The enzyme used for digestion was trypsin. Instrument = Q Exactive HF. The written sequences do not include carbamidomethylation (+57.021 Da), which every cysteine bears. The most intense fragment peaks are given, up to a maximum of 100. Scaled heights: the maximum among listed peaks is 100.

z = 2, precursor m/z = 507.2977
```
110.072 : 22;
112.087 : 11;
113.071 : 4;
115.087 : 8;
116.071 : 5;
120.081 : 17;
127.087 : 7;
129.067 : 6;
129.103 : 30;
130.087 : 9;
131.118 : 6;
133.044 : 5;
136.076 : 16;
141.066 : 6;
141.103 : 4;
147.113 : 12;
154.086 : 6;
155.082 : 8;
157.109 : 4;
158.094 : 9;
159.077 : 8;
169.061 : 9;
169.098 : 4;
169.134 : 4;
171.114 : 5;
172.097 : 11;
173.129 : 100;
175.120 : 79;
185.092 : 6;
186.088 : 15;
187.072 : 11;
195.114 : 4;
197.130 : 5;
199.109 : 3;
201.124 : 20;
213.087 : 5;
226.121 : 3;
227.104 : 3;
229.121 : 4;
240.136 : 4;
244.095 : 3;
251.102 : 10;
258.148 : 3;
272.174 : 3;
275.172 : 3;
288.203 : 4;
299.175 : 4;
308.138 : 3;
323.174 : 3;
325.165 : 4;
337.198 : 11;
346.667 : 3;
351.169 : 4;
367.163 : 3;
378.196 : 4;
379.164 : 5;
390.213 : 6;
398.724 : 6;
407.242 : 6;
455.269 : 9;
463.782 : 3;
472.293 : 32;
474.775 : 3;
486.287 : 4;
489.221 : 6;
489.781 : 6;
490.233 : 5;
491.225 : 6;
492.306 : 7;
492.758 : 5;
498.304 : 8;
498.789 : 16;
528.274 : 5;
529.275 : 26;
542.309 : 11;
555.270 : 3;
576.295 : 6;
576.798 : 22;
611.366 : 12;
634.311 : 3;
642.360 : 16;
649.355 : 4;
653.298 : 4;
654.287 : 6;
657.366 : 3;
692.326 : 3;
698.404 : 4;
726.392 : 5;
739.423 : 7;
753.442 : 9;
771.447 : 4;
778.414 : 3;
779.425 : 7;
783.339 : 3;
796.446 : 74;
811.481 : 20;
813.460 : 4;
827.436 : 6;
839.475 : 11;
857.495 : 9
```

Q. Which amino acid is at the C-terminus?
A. It is arginine (R).

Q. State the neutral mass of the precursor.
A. Computed: 1012.581 Da. Method: (m/z − 1.00728) × 2.

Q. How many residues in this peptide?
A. 9 residues.

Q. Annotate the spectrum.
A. 112.087 Imm-R-NH3, 157.109 y1-H2O, 158.094 y1-NH3, 171.114 LG internal, 173.129 a2, 175.120 y1, 185.092 PS internal, 186.088 GQ internal, 201.124 b2, 240.136 b3-H2O, 258.148 b3, 288.203 y2, 299.175 LGQ internal, 398.724 y7-NH3++, 407.242 y7++, 455.269 y4-NH3, 463.782 y8++, 472.293 y4, 498.789 parent-NH3++, 542.309 b5, 611.366 y5-NH3, 726.392 b7, 739.423 y6-NH3, 796.446 y7-NH3, 811.481 a8, 813.460 y7, 839.475 b8

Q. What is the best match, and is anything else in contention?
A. SLGQRPSLR (confidence 98%)

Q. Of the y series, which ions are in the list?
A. y1, y2, y4, y7 and y8.

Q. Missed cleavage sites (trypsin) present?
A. No.

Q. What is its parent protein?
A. Semaphorin-3B (SEMA3B, Q13214), residues 203 to 211.